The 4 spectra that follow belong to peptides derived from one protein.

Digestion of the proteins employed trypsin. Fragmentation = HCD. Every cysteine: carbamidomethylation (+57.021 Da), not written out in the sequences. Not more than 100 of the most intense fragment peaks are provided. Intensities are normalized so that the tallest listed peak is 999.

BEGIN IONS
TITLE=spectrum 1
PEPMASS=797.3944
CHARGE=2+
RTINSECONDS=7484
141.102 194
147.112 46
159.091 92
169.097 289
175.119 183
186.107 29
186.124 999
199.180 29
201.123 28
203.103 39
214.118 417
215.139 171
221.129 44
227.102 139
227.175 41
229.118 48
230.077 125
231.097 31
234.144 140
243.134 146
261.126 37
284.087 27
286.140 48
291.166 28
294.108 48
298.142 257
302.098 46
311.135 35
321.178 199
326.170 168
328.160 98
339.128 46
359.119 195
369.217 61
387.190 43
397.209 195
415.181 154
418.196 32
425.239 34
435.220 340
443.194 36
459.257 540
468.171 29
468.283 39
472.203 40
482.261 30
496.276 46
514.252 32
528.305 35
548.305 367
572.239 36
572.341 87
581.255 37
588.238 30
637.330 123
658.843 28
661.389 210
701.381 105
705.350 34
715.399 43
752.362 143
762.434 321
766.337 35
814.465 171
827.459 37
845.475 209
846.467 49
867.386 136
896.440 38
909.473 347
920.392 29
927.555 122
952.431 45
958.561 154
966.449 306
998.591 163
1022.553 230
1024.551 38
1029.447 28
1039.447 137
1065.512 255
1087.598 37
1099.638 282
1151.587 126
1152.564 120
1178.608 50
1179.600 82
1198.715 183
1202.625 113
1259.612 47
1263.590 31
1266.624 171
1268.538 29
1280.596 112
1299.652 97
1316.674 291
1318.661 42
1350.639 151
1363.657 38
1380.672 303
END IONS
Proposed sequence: NVNDELM(ox)TLLNSSK
Confidence in the match: 99%
Assignments: y1 at 147.11 | y2 at 234.14 | y3 at 321.18 | y4 at 435.22 | y5 at 548.31 | y6 at 661.39 | y7 at 762.43 | y8 at 909.47 | y9 at 1022.55 | y10 at 1151.59 | y11 at 1266.62 | y12 at 1380.67 | b2 at 214.12 | b3 at 328.16 | b4 at 443.19 | b5 at 572.24 | y4-NH3 at 418.20 | y8-CH4SO at 845.48 | y9-CH4SO at 958.56 | y10-CH4SO at 1087.60 | y11-CH4SO at 1202.63 | y12-CH4SO at 1316.67 | y12-NH3 at 1363.66 | b3-NH3 at 311.14 | b9-NH3 at 1029.45 | a2 at 186.12 | internal NDE at 359.12 | internal NDEL at 472.20
Looks chimeric with: APEVVTALIEIPAGSK (2+), giving b2 at 169.10 | y3 at 291.17 | b3 at 298.14 | b4 at 397.21 | y5 at 459.26 | b5 at 496.28 | y6 at 572.34 | y7 at 701.38 | y8 at 814.47 | y9 at 927.56 | y10 at 998.59 | y11 at 1099.64

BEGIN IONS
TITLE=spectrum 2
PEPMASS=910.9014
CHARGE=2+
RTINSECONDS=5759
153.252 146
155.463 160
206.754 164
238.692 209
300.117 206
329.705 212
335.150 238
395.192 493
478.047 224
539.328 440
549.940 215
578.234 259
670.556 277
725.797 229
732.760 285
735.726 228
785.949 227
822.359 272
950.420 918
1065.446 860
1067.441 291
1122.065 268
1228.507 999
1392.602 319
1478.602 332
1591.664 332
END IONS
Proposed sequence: QTLSYYDQMLNECR
Confidence in the match: 99%
Assignments: y2 at 335.15 | y4 at 578.23 | y6 at 822.36 | y7 at 950.42 | y8 at 1065.45 | y9 at 1228.51 | y11 at 1478.60

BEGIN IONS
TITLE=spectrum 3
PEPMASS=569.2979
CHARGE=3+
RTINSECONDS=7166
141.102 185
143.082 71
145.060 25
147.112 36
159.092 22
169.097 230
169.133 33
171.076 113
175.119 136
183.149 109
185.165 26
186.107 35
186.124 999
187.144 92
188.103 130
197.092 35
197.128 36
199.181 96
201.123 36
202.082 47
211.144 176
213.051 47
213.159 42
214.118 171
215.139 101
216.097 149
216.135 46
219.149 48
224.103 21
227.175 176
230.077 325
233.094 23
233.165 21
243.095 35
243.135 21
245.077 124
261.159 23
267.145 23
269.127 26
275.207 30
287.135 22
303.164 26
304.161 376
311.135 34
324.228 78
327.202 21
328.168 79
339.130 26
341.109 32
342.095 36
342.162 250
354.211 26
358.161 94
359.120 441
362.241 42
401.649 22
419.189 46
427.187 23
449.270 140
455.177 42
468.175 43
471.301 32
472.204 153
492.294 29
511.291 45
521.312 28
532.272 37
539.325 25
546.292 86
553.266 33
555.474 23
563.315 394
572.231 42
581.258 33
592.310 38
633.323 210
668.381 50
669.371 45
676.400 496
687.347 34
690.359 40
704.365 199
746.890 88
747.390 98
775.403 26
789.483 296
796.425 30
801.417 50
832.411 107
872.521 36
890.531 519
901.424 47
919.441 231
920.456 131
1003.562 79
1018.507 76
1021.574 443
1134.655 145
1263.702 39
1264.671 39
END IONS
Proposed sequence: NVNDELMTLLNSSKK
Confidence in the match: 99%
Assignments: y1 at 147.11 | y2 at 275.21 | y3 at 362.24 | y4 at 449.27 | y5 at 563.32 | y6 at 676.40 | y7 at 789.48 | y8 at 890.53 | y9 at 1021.57 | y9++ at 511.29 | y10 at 1134.66 | y11 at 1263.70 | y13++ at 746.89 | y14++ at 796.43 | b2 at 214.12 | b5 at 572.23 | y4-H2O++ at 216.14 | y5-NH3 at 546.29 | y8-H2O at 872.52 | y9-H2O at 1003.56 | b2-NH3 at 197.09 | b3-NH3 at 311.14 | a2 at 186.12 | internal TL-CO at 187.14 | internal TL-H2O at 197.13 | internal LL-CO at 199.18 | internal NS at 202.08 | internal TL at 215.14 | internal LL at 227.18 | internal ND at 230.08 | internal MT at 233.09 | internal EL at 243.14 | internal DE at 245.08 | internal SSK at 303.16 | internal NDE-H2O at 341.11 | internal DEL at 358.16 | internal NDE at 359.12 | internal NDEL at 472.20 | y13++ isotope at 747.39

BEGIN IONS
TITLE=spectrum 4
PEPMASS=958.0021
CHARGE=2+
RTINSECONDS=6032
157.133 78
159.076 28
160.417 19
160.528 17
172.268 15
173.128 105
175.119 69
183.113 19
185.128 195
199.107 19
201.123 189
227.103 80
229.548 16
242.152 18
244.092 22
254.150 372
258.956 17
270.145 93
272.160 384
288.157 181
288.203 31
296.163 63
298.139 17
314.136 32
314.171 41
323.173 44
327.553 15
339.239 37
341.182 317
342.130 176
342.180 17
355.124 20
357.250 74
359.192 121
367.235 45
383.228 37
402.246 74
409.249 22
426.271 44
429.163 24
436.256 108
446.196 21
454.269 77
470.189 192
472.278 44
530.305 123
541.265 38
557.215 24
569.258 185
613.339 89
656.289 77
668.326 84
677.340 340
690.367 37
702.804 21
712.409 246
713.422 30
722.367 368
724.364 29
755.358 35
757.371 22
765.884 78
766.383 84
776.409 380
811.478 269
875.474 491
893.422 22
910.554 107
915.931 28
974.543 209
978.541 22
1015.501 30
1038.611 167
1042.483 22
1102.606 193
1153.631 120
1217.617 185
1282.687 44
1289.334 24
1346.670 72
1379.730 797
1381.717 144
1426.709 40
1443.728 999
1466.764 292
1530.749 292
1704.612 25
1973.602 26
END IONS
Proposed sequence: IASLSPEDQVVVM(ox)QNLR
Confidence in the match: 99%
Assignments: y1 at 175.12 | y2 at 288.20 | y3 at 402.25 | y4 at 530.31 | y5 at 677.34 | y6 at 776.41 | y7 at 875.47 | y8 at 974.54 | y9 at 1102.61 | y11 at 1346.67 | y12 at 1443.73 | y12++ at 722.37 | y13 at 1530.75 | y13++ at 765.88 | b2 at 185.13 | b3 at 272.16 | b5 at 472.28 | y5-CH4SO at 613.34 | y6-CH4SO at 712.41 | y7-CH4SO at 811.48 | y8-CH4SO at 910.55 | y9-CH4SO at 1038.61 | y10-CH4SO at 1153.63 | y12-CH4SO at 1379.73 | y12-NH3 at 1426.71 | y12-CH4SO++ at 690.37 | y13-CH4SO at 1466.76 | y13-NH3++ at 757.37 | b3-H2O at 254.15 | b4-H2O at 367.24 | b5-H2O at 454.27 | a2 at 157.13 | internal AS at 159.08 | internal SL-CO at 173.13 | internal SL-H2O at 183.11 | internal PE-CO at 199.11 | internal SL at 201.12 | internal PE at 227.10 | internal DQ at 244.09 | internal SLS-H2O at 270.15 | internal SLS at 288.16 | internal SPE at 314.14 | internal PED at 342.13 | internal ASLS at 359.19 | internal QVVV at 426.27 | internal SPED at 429.16 | internal PEDQ at 470.19 | internal PEDQV at 569.26 | internal PEDQVV at 668.33 | y13++ isotope at 766.38

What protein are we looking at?
Iron-containing redox enzyme family protein (Bd2464, Q6MKD5, Bdellovibrio bacteriovorus).

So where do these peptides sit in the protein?
NVNDELMTLLNSSK (6-19), NVNDELMTLLNSSKK (6-20), IASLSPEDQVVVMQNLR (174-190), QTLSYYDQMLNECR (191-204).

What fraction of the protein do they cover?
They cover 46 of 215 residues (21%).